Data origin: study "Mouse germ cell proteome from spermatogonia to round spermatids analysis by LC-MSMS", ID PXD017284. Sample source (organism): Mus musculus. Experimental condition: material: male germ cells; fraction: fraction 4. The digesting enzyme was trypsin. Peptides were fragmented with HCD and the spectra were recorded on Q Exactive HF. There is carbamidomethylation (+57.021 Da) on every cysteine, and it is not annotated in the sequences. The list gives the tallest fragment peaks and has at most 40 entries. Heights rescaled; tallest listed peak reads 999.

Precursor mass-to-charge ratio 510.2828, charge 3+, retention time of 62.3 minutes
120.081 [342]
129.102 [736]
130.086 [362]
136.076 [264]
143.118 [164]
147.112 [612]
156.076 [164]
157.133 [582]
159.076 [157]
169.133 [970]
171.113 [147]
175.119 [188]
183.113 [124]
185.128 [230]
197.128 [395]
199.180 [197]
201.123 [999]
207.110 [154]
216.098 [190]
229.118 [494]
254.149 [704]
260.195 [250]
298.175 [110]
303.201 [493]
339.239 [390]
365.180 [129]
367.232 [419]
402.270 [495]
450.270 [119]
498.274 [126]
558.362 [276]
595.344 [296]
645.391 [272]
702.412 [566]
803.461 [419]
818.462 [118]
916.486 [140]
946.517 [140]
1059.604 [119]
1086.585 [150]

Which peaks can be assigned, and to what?
129.102 y1-H2O | 130.086 y1-NH3 | 143.118 internal GL-CO | 147.112 y1 | 159.076 internal TG | 169.133 internal PV-CO | 171.113 internal GL | 197.128 internal PV | 201.123 a2 | 229.118 b2 | 254.149 internal PVG | 298.175 a3 | 303.201 y3 | 367.232 internal PVGL | 402.270 y4 | 498.274 internal PVGLM | 558.362 y6 | 595.344 b6 | 645.391 y7 | 702.412 y8 | 803.461 y9 | 916.486 y10-H2O | 1086.585 y12-H2O

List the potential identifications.
#1 VEPVGLMTGSGVVGVK, probability 0.99

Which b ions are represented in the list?
b2 and b6.